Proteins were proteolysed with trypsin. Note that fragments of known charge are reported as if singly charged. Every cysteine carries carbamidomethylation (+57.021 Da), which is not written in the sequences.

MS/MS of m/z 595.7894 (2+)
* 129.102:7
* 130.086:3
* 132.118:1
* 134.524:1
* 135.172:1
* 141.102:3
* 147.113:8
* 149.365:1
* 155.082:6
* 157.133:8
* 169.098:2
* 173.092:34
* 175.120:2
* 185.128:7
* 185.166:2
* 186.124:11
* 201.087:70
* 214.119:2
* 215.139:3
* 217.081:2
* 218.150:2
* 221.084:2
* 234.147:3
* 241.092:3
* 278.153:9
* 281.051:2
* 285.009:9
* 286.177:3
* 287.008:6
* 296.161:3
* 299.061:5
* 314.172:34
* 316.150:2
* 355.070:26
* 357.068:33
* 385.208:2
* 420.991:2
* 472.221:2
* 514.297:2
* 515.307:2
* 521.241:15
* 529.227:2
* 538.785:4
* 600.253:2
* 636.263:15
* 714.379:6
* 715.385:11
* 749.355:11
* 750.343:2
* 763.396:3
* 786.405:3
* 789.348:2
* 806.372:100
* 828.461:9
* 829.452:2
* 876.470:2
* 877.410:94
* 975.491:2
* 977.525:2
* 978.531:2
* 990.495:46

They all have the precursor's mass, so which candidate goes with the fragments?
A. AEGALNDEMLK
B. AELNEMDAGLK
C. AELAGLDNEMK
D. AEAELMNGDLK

C - AELAGLDNEMK. The counts of b and y ions that match are 4 for A, 5 for B, 11 for C and 3 for D.

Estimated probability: 99%
Peak labels: y_1-H2O at 129.102, y_1-NH3 at 130.086, y_1 at 147.113, internal-LA-CO at 157.133, a_2 at 173.092, internal-LA at 185.128, b_2 at 201.087, y_2 at 278.153, a_3 at 286.177, b_3-H2O at 296.161, b_3 at 314.172, b_4 at 385.208, y_4 at 521.241, y_5 at 636.263, y_6 at 749.355, y_7-NH3 at 789.348, y_7 at 806.372, y_8 at 877.410, y_9 at 990.495